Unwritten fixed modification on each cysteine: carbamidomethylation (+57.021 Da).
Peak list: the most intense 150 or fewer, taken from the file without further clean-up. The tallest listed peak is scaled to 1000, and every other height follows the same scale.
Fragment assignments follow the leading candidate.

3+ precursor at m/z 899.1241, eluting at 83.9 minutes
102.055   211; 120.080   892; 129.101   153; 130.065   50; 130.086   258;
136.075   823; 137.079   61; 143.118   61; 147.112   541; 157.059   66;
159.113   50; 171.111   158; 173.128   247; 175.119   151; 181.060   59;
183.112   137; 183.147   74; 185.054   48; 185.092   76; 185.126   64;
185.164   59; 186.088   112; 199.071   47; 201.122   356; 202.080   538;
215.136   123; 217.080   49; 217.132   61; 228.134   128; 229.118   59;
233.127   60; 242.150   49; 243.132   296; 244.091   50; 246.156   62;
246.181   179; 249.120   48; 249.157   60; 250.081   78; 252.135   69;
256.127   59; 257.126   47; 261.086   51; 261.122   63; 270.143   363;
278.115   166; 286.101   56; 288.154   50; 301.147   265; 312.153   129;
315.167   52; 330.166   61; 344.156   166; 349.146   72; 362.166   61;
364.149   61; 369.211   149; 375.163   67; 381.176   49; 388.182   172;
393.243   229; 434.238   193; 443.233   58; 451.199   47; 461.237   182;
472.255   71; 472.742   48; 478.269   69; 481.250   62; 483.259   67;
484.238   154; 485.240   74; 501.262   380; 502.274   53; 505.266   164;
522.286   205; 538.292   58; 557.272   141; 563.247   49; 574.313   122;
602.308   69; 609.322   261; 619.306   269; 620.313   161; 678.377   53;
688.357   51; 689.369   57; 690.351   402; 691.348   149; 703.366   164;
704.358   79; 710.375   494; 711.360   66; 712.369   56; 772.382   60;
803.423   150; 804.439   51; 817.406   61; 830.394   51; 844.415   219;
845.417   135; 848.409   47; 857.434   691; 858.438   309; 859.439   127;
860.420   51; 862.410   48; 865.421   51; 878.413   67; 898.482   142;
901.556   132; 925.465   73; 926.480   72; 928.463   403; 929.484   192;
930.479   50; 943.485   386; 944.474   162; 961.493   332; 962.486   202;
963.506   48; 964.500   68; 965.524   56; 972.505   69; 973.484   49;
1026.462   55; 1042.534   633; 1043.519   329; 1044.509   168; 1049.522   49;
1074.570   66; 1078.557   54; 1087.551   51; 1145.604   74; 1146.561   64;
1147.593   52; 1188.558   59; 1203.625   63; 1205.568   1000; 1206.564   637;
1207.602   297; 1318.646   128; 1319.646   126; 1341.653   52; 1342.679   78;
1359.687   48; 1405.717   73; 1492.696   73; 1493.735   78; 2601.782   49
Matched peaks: y(10) 1205.57; immonium F 120.08; immonium Y 136.08; y(7) 857.43; y(10) isotope 1206.56; y(9) 1042.53; y(1) 147.11; y(6) 710.38; y(8) 928.46; b(9)-H2O 943.49; b(5) 501.26; b(3)-H2O 270.14; b(2) 201.12; b(9) 961.49; y(7) isotope 858.44; internal LE 243.13; internal SVN 301.15; y(5) 609.32; y(1)-NH3 130.09; a(2) 173.13; y(3) 393.24; b(8)-H2O 844.42; immonium E 102.06; y(4) 522.29; internal PYTV 461.24; y(2) 246.18; internal SSVN 388.18; internal PYT-H2O 344.16; y(12) 2+ 703.37; y(4)-NH3 505.27; b(9)-NH3 944.47; b(5)-NH3 484.24; y(1)-H2O 129.10; b(4)-H2O 369.21; b(2)-H2O 183.11; b(8)-H2O isotope 845.42; internal LES-H2O 312.15; y(11) 1318.65; y(7) 2nd isotope 859.44; y(11) isotope 1319.65; internal LE-CO 215.14; internal NA 186.09; b(5)-NH3 isotope 485.24; y(12) 1405.72; y(13) 1492.70; internal YNA 349.15; b(5)-H2O 483.26; internal NPY 375.16; b(10) 1074.57; y(20)-NH3 2+ 1146.56; b(11) 1203.63; internal PY 261.12; internal SEF 364.15; internal LES 330.17; internal PYT 362.17; immonium Y isotope 137.08; internal PY-CO 233.13; y(10)-NH3 1188.56; b(3) 288.15; y(18) 2+ 1049.52; internal ES 217.08; b(8) 862.41; internal FT 249.12; b(13)-H2O 1359.69; internal ES-H2O 199.07
Best candidate: ISSVNPYTVLESSIYNAFTSEFVK
Posterior probability: 50%
Alternative assignments: LSSVNPYTVLESSIYNAFTSEFVK (prob. 50%)
Leucine and isoleucine cannot be told apart here.

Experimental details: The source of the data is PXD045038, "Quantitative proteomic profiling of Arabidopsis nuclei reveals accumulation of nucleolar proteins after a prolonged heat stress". Sample from Arabidopsis thaliana. Experimental condition: strain: Col-0; material: seedling nuclei; time: 15-day-old seedlings; medium: MS medium with 1% sucrose; extract: nuclear protein extract. Proteolysis was carried out with trypsin. These spectra were measured on Q Exactive Plus.